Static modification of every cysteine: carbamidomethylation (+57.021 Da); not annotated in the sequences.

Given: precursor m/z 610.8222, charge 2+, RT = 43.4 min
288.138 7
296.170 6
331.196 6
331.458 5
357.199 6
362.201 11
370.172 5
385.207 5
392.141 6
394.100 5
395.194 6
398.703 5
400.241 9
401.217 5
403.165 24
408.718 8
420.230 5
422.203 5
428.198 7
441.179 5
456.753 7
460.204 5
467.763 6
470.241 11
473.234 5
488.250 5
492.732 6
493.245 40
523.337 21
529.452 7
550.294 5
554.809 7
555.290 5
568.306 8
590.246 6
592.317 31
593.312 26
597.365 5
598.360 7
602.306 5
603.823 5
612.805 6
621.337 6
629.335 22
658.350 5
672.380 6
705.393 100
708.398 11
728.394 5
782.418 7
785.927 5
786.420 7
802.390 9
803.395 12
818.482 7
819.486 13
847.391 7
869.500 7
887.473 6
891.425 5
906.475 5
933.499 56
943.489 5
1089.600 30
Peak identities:
m/z 362.201: y4
m/z 493.245: y5 +M
m/z 592.317: y6 +V
m/z 705.393: y7 +L
m/z 818.482: y8 +I
m/z 933.499: y9 +D
m/z 1089.600: y11 +GV
m/z 288.138: b3 +MGV
m/z 403.165: b4 +D
m/z 629.335: b6 +IL
m/z 728.394: b7 +V
m/z 602.306: prec-NH3 2+
m/z 385.207: internal GVDI
Possible identities: {"MGVDILVMGGTK": 0.99}
PTMs: none
Calculated mass: 1219.6305 Da
Matched intensity: 49%
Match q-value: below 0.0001
Taxon: Caulobacter vibrioides
Order not shown by the fragments: G2-V3, G9-K12

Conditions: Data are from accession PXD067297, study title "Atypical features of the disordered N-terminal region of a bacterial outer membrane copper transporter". Derived from Caulobacter vibrioides NA1000. Experimental condition: strain: NA1000; medium: PYE. Digest: trypsin. Instrument: timsTOF Pro.